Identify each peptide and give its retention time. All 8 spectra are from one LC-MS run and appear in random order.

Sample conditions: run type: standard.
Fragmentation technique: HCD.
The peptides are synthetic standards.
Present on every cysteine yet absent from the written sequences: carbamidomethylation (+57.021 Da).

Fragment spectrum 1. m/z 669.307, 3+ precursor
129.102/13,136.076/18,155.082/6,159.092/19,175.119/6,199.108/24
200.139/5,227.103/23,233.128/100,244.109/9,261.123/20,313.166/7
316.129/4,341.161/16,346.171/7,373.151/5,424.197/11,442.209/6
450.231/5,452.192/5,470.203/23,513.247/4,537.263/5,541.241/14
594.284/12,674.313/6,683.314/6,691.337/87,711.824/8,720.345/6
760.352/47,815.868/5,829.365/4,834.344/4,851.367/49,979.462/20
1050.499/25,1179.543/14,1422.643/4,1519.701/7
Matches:
1. PYPEPGWEAKCPGSSSTR, probability 99%
Assigned peaks:
129.102/13 unassigned,136.076/18 immonium Y,155.082/6 internal-PG,159.092/19 immonium W,175.119/6 y1,199.108/24 internal-PE-CO
200.139/5 internal-AK,227.103/23 internal-PE,233.128/100 a2,244.109/9 internal-GW,261.123/20 b2,313.166/7 unassigned
316.129/4 internal-WE,341.161/16 internal-PGW,346.171/7 y7(2+),373.151/5 internal-GWE,424.197/11 unassigned,442.209/6 unassigned
450.231/5 y4,452.192/5 unassigned,470.203/23 internal-EPGW,513.247/4 unassigned,537.263/5 y5,541.241/14 internal-PGWEA
594.284/12 y6,674.313/6 y7-NH3,683.314/6 y12(2+),691.337/87 y7,711.824/8 y13(2+),720.345/6 unassigned
760.352/47 y14(2+),815.868/5 y15-H2O(2+),829.365/4 unassigned,834.344/4 y8-NH3,851.367/49 y8,979.462/20 y9
1050.499/25 y10,1179.543/14 y11,1422.643/4 y13,1519.701/7 y14
Retention time: 27.4 min

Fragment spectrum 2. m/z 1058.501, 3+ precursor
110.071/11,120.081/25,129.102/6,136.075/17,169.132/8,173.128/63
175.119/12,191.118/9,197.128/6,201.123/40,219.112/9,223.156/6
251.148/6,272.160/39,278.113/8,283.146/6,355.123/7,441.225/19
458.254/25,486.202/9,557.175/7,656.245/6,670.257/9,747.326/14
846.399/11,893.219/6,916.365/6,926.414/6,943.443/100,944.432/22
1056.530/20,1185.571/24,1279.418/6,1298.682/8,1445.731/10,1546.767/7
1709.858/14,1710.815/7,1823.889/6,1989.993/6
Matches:
1. SIAFYNVSDGCHIYTFIEIPVCEPWR, probability 99%
Assigned peaks:
110.071/11 immonium H,120.081/25 immonium F,129.102/6 unassigned,136.075/17 immonium Y,169.132/8 internal-PV-CO,173.128/63 a2
175.119/12 y1,191.118/9 internal-AF-CO,197.128/6 internal-PV,201.123/40 b2,219.112/9 internal-AF,223.156/6 internal-HI-CO
251.148/6 internal-HI,272.160/39 b3,278.113/8 internal-YN,283.146/6 unassigned,355.123/7 unassigned,441.225/19 y3-NH3
458.254/25 y3,486.202/9 internal-PVCE,557.175/7 unassigned,656.245/6 unassigned,670.257/9 unassigned,747.326/14 y5
846.399/11 y6,893.219/6 unassigned,916.365/6 unassigned,926.414/6 y7-NH3,943.443/100 y7,944.432/22 unassigned
1056.530/20 y8,1185.571/24 y9,1279.418/6 unassigned,1298.682/8 y10,1445.731/10 y11,1546.767/7 y12
1709.858/14 y13,1710.815/7 unassigned,1823.889/6 unassigned,1989.993/6 unassigned
Retention time: 57.7 min

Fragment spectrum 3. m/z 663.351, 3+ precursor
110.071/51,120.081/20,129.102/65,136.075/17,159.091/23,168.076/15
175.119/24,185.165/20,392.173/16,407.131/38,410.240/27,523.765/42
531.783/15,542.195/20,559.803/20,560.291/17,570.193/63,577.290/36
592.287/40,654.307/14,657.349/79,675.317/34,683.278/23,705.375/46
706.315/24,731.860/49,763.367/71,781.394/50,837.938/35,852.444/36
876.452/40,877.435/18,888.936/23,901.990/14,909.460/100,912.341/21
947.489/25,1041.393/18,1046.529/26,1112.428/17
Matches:
1. QGKIVLSSEHGFLTVGCR, probability 99%
Assigned peaks:
110.071/51 immonium H,120.081/20 immonium F,129.102/65 unassigned,136.075/17 unassigned,159.091/23 unassigned,168.076/15 y2(2+)
175.119/24 y1,185.165/20 unassigned,392.173/16 y3,407.131/38 unassigned,410.240/27 b4-NH3,523.765/42 y9(2+)
531.783/15 b10-NH3(2+),542.195/20 unassigned,559.803/20 b11-H2O(2+),560.291/17 b11-NH3(2+),570.193/63 unassigned,577.290/36 unassigned
592.287/40 y5,654.307/14 unassigned,657.349/79 p-H2O(3+),675.317/34 y12(2+),683.278/23 unassigned,705.375/46 y6
706.315/24 unassigned,731.860/49 y13(2+),763.367/71 unassigned,781.394/50 y14(2+),837.938/35 y15(2+),852.444/36 y7
876.452/40 unassigned,877.435/18 unassigned,888.936/23 unassigned,901.990/14 y16(2+),909.460/100 y8,912.341/21 unassigned
947.489/25 unassigned,1041.393/18 unassigned,1046.529/26 y9,1112.428/17 unassigned
Retention time: 35.9 min

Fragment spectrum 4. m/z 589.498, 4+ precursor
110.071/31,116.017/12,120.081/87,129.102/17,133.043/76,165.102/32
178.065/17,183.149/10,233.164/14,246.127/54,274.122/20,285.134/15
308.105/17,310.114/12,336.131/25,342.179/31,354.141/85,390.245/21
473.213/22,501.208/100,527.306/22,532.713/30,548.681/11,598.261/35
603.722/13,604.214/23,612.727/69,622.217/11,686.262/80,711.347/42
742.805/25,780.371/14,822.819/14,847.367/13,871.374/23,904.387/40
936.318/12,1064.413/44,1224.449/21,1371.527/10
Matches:
1. DTHFPICIFCCGCCHRSK, probability 99%
Assigned peaks:
110.071/31 immonium H,116.017/12 unassigned,120.081/87 immonium F,129.102/17 y1-H2O,133.043/76 immonium C(cam),165.102/32 unassigned
178.065/17 unassigned,183.149/10 unassigned,233.164/14 unassigned,246.127/54 internal-IC-CO,274.122/20 internal-IC,285.134/15 internal-HF
308.105/17 internal-FC,310.114/12 unassigned,336.131/25 b3-H2O,342.179/31 unassigned,354.141/85 b3,390.245/21 y3
473.213/22 a4,501.208/100 b4,527.306/22 y4,532.713/30 y8(2+),548.681/11 unassigned,598.261/35 b5
603.722/13 y9-H2O(2+),604.214/23 y9-NH3(2+),612.727/69 y9(2+),622.217/11 unassigned,686.262/80 y10(2+),711.347/42 b6
742.805/25 y11(2+),780.371/14 unassigned,822.819/14 y12(2+),847.367/13 y6,871.374/23 b7,904.387/40 y7
936.318/12 unassigned,1064.413/44 y8,1224.449/21 y9,1371.527/10 y10
Retention time: 39.3 min

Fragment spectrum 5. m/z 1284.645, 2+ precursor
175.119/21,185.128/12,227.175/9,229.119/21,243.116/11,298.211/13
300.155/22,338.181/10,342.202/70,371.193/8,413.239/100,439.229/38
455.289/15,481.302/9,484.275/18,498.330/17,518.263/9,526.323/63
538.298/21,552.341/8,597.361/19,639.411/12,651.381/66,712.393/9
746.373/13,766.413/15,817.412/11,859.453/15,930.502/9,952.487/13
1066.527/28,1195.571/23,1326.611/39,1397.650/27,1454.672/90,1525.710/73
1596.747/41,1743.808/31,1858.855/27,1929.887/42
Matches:
1. IDLIAIADFAAGAMENWDLVTYR, probability 99%
Assigned peaks:
175.119/21 y1,185.128/12 internal-IA,227.175/9 internal-LI,229.119/21 b2,243.116/11 unassigned,298.211/13 internal-LIA
300.155/22 internal-IAD,338.181/10 y2,342.202/70 b3,371.193/8 internal-AIAD,413.239/100 internal-DLIA,439.229/38 y3
455.289/15 b4,481.302/9 unassigned,484.275/18 unassigned,498.330/17 a5,518.263/9 unassigned,526.323/63 b5
538.298/21 y4,552.341/8 unassigned,597.361/19 unassigned,639.411/12 b6,651.381/66 y5,712.393/9 unassigned
746.373/13 unassigned,766.413/15 y6,817.412/11 unassigned,859.453/15 unassigned,930.502/9 unassigned,952.487/13 y7
1066.527/28 y8,1195.571/23 y9,1326.611/39 y10,1397.650/27 y11,1454.672/90 y12,1525.710/73 y13
1596.747/41 y14,1743.808/31 y15,1858.855/27 y16,1929.887/42 y17
Retention time: 59.9 min

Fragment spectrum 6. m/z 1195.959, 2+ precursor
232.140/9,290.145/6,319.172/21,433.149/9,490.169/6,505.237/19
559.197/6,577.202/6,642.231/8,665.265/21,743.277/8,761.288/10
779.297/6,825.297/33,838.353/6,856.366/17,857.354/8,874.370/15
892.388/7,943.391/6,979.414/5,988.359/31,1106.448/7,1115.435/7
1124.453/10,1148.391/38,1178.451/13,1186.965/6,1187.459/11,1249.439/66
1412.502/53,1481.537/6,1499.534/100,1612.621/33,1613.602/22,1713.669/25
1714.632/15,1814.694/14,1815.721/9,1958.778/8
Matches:
1. GSQCGSTTLSYTCYCCGESGR, probability 99%
Assigned peaks:
232.140/9 y2,290.145/6 unassigned,319.172/21 y3,433.149/9 b4,490.169/6 b5,505.237/19 y5
559.197/6 b6-H2O,577.202/6 b6,642.231/8 unassigned,665.265/21 y6,743.277/8 unassigned,761.288/10 b8-H2O
779.297/6 b8,825.297/33 y7,838.353/6 unassigned,856.366/17 unassigned,857.354/8 unassigned,874.370/15 b9-H2O
892.388/7 b9,943.391/6 unassigned,979.414/5 b10,988.359/31 y8,1106.448/7 unassigned,1115.435/7 unassigned
1124.453/10 unassigned,1148.391/38 y9,1178.451/13 unassigned,1186.965/6 unassigned,1187.459/11 unassigned,1249.439/66 y10
1412.502/53 y11,1481.537/6 unassigned,1499.534/100 y12,1612.621/33 y13,1613.602/22 unassigned,1713.669/25 y14
1714.632/15 unassigned,1814.694/14 unassigned,1815.721/9 unassigned,1958.778/8 y17
Retention time: 29.4 min

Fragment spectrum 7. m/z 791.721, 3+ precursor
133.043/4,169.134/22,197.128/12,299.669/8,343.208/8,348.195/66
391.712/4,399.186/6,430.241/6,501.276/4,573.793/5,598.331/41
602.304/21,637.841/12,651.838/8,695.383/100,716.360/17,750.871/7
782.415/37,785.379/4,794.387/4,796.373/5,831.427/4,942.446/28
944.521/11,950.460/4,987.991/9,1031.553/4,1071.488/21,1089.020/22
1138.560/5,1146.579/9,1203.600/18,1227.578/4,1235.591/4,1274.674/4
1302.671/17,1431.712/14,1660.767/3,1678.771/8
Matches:
1. PVSDIRYISDGVECSPPASPAR, probability 99%
Assigned peaks:
133.043/4 immonium C(cam),169.134/22 a2,197.128/12 b2,299.669/8 y6(2+),343.208/8 y3,348.195/66 y7(2+)
391.712/4 y8(2+),399.186/6 b4,430.241/6 y4,501.276/4 y5,573.793/5 b10(2+),598.331/41 y6
602.304/21 b11(2+),637.841/12 unassigned,651.838/8 b12(2+),695.383/100 y7,716.360/17 b13(2+),750.871/7 unassigned
782.415/37 y8,785.379/4 unassigned,794.387/4 unassigned,796.373/5 b14(2+),831.427/4 unassigned,942.446/28 y9
944.521/11 b8,950.460/4 unassigned,987.991/9 y18(2+),1031.553/4 b9,1071.488/21 y10,1089.020/22 y20(2+)
1138.560/5 y21(2+),1146.579/9 b10,1203.600/18 b11,1227.578/4 y12,1235.591/4 unassigned,1274.674/4 a12
1302.671/17 b12,1431.712/14 b13,1660.767/3 b15-H2O,1678.771/8 b15
Retention time: 34.8 min

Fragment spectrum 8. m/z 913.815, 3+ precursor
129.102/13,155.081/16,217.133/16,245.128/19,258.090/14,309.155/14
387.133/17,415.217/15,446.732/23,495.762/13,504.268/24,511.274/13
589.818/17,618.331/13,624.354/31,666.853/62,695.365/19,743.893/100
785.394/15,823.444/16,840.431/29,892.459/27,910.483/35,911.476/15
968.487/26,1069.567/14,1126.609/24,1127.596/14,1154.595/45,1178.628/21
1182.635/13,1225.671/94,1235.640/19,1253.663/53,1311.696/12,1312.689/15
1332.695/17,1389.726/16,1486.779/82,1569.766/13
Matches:
1. PLRDNGGLSPFVPGPGPLQTDLHAQR, probability 99%
Assigned peaks:
129.102/13 unassigned,155.081/16 internal-PG,217.133/16 internal-PF-CO,245.128/19 internal-PF,258.090/14 unassigned,309.155/14 internal-PGPG
387.133/17 unassigned,415.217/15 unassigned,446.732/23 b9-H2O(2+),495.762/13 unassigned,504.268/24 b10(2+),511.274/13 y4
589.818/17 y10(2+),618.331/13 y11(2+),624.354/31 y5,666.853/62 y12(2+),695.365/19 y13(2+),743.893/100 y14(2+)
785.394/15 unassigned,823.444/16 b8,840.431/29 y7,892.459/27 b9-H2O,910.483/35 b9,911.476/15 unassigned
968.487/26 y8,1069.567/14 unassigned,1126.609/24 unassigned,1127.596/14 unassigned,1154.595/45 b11,1178.628/21 y10
1182.635/13 unassigned,1225.671/94 a12,1235.640/19 y11,1253.663/53 b12,1311.696/12 unassigned,1312.689/15 y25-H2O(2+)
1332.695/17 y12,1389.726/16 y13,1486.779/82 y14,1569.766/13 unassigned
Retention time: 42.5 min